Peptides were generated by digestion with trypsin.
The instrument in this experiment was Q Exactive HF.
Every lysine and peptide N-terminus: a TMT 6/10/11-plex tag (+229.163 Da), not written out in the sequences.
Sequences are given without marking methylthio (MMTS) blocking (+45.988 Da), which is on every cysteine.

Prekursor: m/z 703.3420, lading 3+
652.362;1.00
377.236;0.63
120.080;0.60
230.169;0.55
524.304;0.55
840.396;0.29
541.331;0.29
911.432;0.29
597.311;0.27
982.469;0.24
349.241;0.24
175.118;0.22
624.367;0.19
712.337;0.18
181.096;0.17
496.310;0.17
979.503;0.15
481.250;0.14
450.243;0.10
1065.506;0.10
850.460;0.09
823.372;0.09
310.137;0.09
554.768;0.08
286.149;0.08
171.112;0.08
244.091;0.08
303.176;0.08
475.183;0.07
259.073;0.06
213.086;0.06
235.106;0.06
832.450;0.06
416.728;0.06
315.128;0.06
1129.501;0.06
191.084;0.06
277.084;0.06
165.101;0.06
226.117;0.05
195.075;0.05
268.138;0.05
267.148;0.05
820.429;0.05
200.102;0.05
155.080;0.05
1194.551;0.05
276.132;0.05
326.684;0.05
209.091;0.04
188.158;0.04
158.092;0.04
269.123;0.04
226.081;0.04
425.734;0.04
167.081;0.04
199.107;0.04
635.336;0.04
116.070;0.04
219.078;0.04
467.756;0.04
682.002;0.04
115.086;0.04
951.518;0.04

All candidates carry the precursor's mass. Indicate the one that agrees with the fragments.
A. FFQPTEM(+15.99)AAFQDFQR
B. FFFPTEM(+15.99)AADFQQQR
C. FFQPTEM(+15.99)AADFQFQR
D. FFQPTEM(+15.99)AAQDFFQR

FFQPTEM(+15.99)AAQDFFQR, choice D. Matching b and y ions: 12 for A, 4 for B, 12 for C and 14 for D.

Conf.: firm
Assigned peaks:
ion	m/z
F immonium	120.080
y1-NH3	158.092
int. PT-CO	171.112
y1	175.118
int. PT-H2O	181.096
int. M(+15.99)A-CO	191.084
int. PT	199.107
int. AQ	200.102
int. M(+15.99)A	219.078
int. QP	226.117
intact tag	230.169
int. QD	244.091
int. EM(+15.99)-H2O	259.073
int. FQ	276.132
int. EM(+15.99)	277.084
y2-NH3	286.149
y2	303.176
int. AQD	315.128
a1	349.241
b1	377.236
y3	450.243
int. PTEM(+15.99)	475.183
a2	496.310
b2	524.304
y4	597.311
a3	624.367
b3-NH3	635.336
b3	652.362
parent-CH4SO³⁺	682.002
y5	712.337
y6-NH3	823.372
b5-H2O	832.450
y6	840.396
b5	850.460
y7	911.432
b6	979.503
y8	982.469
y9-CH4SO	1065.506
y9	1129.501
y10-CH4SO	1194.551